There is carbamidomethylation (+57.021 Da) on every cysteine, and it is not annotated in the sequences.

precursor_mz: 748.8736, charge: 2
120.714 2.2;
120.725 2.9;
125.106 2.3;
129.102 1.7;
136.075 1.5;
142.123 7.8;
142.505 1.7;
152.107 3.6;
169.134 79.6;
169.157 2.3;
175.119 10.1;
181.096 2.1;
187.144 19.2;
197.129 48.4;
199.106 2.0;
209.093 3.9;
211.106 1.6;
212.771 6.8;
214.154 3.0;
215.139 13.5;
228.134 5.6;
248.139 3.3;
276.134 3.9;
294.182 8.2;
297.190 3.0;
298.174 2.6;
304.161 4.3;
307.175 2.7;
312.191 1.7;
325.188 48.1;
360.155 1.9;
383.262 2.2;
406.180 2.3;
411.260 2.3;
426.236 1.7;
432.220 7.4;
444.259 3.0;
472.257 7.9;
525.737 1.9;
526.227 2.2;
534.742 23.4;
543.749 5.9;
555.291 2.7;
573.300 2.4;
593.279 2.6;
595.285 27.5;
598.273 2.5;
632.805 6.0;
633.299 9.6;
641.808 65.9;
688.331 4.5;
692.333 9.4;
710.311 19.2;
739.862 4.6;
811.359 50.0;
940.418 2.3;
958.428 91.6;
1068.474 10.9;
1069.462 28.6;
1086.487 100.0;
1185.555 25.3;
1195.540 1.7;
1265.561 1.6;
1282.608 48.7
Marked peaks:
* 175.119 = y1 +R
* 304.161 = y2 +E
* 432.220 = y3 +Q
* 595.285 = y4 +Y
* 710.311 = y5 +D
* 811.359 = y6 +T
* 406.180 = y6^2+
* 958.428 = y7 +F
* 1086.487 = y8 +Q
* 543.749 = y8^2+
* 1185.555 = y9 +V
* 593.279 = y9^2+
* 1282.608 = y10 +P
* 641.808 = y10^2+
* 692.333 = y11^2+ +T
* 215.139 = b2 +LT
* 312.191 = b3 +P
* 411.260 = b4 +V
* 940.418 = y7-H2O
* 1068.474 = y8-H2O
* 1069.462 = y8-NH3
* 534.742 = y8-H2O^2+
* 632.805 = y10-H2O^2+
* 633.299 = y10-NH3^2+
* 197.129 = b2-H2O
* 294.182 = b3-H2O
* 187.144 = a2
* 739.862 = prec-H2O^2+
* 181.096 = int TP-H2O
* 199.106 = int TP
* 228.134 = int VQ
* 248.139 = int QF-CO
* 276.134 = int QF
* 298.174 = int TPV
* 325.188 = int PVQ
* 426.236 = int TPVQ
* 472.257 = int PVQF
* 573.300 = int PVQFT
* 688.331 = int PVQFTD
* 136.075 = Imm-Y
Likeliest peptide: LTPVQFTDYQER, very strong
Mods: none
Chemical formula: C67H101N17O22
Theoretical neutral mass: 1495.7307 Da
Error: +1.3 ppm
Intensity explained: 84%
Bonds covered: 11 of 11
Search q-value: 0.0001
Taxon: Danio rerio
Precursor neutral mass: 1495.733 Da
Order not shown by the fragments: none

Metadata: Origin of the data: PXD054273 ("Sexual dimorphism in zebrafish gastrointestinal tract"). The material is from Danio rerio. Recorded for this sample: material: gastrointestinal tract. Digestion protease: trypsin. Fragment spectra were generated by HCD and measured on Q Exactive HF.